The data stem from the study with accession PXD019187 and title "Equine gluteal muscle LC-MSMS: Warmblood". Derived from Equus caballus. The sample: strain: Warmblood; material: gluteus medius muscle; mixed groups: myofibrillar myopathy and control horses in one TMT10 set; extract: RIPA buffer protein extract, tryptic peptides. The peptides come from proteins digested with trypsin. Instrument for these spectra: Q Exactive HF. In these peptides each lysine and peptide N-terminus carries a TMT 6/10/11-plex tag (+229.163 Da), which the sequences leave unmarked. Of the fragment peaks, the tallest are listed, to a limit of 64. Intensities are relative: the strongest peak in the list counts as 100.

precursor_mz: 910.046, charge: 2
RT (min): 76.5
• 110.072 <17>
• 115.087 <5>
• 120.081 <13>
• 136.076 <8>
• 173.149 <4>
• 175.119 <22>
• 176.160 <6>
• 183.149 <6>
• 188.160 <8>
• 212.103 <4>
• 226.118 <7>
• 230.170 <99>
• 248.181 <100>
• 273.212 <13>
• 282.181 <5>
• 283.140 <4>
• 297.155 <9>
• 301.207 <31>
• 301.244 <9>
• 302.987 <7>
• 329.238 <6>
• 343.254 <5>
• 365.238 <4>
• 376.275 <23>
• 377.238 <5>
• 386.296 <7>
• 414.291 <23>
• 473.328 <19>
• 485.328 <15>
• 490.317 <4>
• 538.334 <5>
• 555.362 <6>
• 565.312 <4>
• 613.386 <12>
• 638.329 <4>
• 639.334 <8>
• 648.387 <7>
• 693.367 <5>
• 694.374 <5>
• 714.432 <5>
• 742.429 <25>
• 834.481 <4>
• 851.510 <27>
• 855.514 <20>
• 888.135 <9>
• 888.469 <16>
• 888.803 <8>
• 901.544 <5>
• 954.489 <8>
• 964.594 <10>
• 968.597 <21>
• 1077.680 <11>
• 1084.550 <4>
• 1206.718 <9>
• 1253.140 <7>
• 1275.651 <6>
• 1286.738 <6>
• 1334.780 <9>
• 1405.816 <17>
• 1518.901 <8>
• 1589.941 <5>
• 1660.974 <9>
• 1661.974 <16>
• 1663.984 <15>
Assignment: ALAQEILPQAPIAVR
Estimated confidence: 0.99
Runners-up: -
Modifications: only the fixed ones
Formula: C80[13C]4H144N21[15N]O22
Calculated monoisotopic mass: 1818.0930 Da
Protein: Enoyl-CoA hydratase domain containing 2 (ECHDC2, A0A9L0TC76)
Position in protein: 261-275
Organism: Equus caballus
Precursor neutral mass: 1818.077 Da
Interpreted peaks: [(175.119, "y(1)"), (230.170, "cleaved tag"), (273.212, "a(1)"), (282.181, "API internal"), (297.155, "PQA internal"), (301.207, "b(1)"), (386.296, "a(2)"), (414.291, "b(2)"), (485.328, "b(3)"), (538.334, "y(5)-NH3"), (555.362, "y(5)"), (613.386, "b(4)"), (714.432, "a(5)"), (742.429, "b(5)"), (834.481, "y(8)-NH3"), (851.510, "y(8)"), (855.514, "b(6)"), (901.544, "precursor-NH3 2+"), (964.594, "y(9)"), (968.597, "b(7)"), (1077.680, "y(10)"), (1206.718, "y(11)"), (1334.780, "y(12)"), (1405.816, "y(13)"), (1518.901, "y(14)")]